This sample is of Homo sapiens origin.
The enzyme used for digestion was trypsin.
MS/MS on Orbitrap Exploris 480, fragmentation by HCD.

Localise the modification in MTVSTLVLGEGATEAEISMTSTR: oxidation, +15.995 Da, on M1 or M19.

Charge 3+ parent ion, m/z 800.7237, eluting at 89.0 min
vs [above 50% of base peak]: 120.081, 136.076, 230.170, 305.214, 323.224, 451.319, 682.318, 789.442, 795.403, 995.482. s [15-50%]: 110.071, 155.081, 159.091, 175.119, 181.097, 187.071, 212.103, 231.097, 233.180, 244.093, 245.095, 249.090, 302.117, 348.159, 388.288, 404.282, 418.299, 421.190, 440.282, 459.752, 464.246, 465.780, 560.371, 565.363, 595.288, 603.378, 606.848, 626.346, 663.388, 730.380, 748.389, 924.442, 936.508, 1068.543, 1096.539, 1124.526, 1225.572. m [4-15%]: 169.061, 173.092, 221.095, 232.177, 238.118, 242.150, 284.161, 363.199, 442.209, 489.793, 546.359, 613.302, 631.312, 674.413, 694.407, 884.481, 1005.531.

Checked against y6 at 682.318, y7 at 795.403 and y9 at 995.482: M1 fits, no fit for M19. The position is M1, as in M(ox)TVSTLVLGEGATEAEISMTSTR.

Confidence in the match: 0.99
Matched peaks: y1 (175.119); a2 (221.095); int GEG (244.093); b2 (249.090); b3-CH4SO (284.161); b3 (348.159); y3 (363.199); y4 (464.246); y5 (595.288); b6-H2O (631.312); y6 (682.318); b7-H2O (730.380); b7 (748.389); y7 (795.403); y8 (924.442); y9 (995.482); y10 (1124.526); y11 (1225.572)